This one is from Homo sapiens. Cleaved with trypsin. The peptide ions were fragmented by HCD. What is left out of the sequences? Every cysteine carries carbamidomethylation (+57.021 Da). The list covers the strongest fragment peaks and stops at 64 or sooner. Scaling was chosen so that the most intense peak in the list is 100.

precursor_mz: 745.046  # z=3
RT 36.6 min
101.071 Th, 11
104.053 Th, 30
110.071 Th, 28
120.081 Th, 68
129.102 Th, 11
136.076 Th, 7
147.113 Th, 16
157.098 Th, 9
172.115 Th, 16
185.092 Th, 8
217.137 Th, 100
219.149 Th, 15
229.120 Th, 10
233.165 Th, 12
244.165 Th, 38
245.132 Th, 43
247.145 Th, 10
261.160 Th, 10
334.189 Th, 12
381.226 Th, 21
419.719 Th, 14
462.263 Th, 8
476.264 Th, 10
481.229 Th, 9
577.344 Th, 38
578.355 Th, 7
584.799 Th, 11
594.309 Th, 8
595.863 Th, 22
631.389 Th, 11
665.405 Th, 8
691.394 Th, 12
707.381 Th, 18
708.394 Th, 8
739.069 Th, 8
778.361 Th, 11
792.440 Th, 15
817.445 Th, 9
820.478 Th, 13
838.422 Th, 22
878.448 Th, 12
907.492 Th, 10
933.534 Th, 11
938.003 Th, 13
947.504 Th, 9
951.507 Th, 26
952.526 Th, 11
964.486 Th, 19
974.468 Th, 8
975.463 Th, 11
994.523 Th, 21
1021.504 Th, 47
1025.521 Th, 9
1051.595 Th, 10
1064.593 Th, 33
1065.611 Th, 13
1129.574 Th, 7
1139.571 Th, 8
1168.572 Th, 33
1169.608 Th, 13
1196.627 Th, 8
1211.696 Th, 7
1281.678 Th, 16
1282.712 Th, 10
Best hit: MLINQHTLLFGGDTNPVHPK isolated at M+1
Certainty: 0.90
Modifications: none; Molecular formula: C100H158N28O28S; Theoretical neutral mass: 2231.1521 Da; Protein: [Pyruvate dehydrogenase (acetyl-transferring)] kinase isozyme 3, mitochondrial (PDK3, Q15120); Residues: 163-182; Protein's organism: Homo sapiens; Observed mass: 2232.116 Da (M+1 peak); Order not fixed by the main ion series: M1-L2, I3-T7, G12-D13, P16-V17
Peak assignments:
| m/z | ion |
|---|---|
| 147.113 | y1+ |
| 244.165 | y2+ |
| 381.226 | y3+ |
| 577.344 | y5+ |
| 691.394 | y6+ |
| 792.440 | y7+ |
| 964.486 | y9+ |
| 1021.504 | y10+ |
| 1168.572 | y11+ |
| 584.799 | y11++ |
| 1281.678 | y12+ |
| 994.523 | y18++ |
| 245.132 | b2+ |
| 838.422 | b7+ |
| 419.719 | b7++ |
| 951.507 | b8+ |
| 476.264 | b8++ |
| 1064.593 | b9+ |
| 129.102 | y1-H2O+ |
| 217.137 | a2+ |
| 233.165 | internal-LF-CO |
| 261.160 | internal-LF |
| 334.189 | internal-PVH |
| 101.071 | imm Q |
| 104.053 | imm M |
| 110.071 | imm H |
| 120.081 | imm F |